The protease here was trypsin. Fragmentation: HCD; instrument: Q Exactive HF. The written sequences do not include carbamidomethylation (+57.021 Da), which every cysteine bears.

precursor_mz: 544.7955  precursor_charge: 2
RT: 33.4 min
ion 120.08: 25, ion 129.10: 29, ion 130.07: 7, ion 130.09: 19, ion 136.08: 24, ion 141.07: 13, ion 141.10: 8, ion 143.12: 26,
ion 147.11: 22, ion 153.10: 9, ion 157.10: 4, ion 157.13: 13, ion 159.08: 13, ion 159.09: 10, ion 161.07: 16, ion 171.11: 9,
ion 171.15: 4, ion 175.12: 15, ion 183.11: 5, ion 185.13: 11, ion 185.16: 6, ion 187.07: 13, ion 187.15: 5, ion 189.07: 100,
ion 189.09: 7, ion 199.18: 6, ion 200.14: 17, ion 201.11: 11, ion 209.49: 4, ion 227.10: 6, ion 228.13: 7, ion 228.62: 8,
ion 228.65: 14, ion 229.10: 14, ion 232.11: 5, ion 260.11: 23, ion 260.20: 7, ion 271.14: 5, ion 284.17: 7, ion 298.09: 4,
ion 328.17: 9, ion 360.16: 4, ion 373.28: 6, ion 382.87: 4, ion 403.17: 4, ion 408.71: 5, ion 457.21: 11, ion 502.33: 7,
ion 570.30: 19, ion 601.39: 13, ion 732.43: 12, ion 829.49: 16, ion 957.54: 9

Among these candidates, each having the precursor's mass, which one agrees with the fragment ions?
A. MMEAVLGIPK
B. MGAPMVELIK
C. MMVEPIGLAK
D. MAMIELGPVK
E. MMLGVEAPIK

(B)

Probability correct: 99%
Fragment matches:
189.07 → b2+
129.10 → y1-H2O+
260.11 → b3+
147.11 → y1+
570.30 → internal-PMVEL
130.09 → y1-NH3+
829.49 → y7+
161.07 → a2+
601.39 → y5+
732.43 → y6+
457.21 → internal-PMVE
957.54 → y9+
328.17 → internal-PMV
502.33 → y4+
260.20 → y2+
373.28 → y3+
232.11 → a3+